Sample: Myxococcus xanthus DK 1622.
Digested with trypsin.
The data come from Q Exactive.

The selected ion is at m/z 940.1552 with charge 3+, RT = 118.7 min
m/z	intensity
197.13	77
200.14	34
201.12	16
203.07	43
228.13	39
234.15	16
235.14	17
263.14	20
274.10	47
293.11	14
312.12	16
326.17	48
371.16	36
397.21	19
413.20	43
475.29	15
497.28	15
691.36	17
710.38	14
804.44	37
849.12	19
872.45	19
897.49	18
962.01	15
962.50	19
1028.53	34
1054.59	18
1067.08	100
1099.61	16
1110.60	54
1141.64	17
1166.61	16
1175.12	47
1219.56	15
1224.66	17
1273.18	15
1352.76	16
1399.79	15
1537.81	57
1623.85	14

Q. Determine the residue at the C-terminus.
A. K, that is, lysine.

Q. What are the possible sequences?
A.
1. SDAPVESPLEGLAEANLAHLLSEQLSK (almost certain)

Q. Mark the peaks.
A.
| m/z | ion |
|---|---|
| 234.15 | y2 |
| 475.29 | y4 |
| 691.36 | y6 |
| 804.44 | y7 |
| 1054.59 | y9 |
| 1352.76 | y12 |
| 897.49 | y17++ |
| 962.01 | y18++ |
| 1067.08 | y20++ |
| 1110.60 | y21++ |
| 1175.12 | y22++ |
| 1224.66 | y23++ |
| 1273.18 | y24++ |
| 849.12 | y24+++ |
| 203.07 | b2 |
| 274.10 | b3 |
| 371.16 | b4 |
| 1166.61 | y22-NH3++ |
| 197.13 | int PV |
| 200.14 | int NL-CO |
| 201.12 | int LS |
| 228.13 | int NL |
| 326.17 | int PVE |
| 397.21 | int APVE |
| 413.20 | int PVES |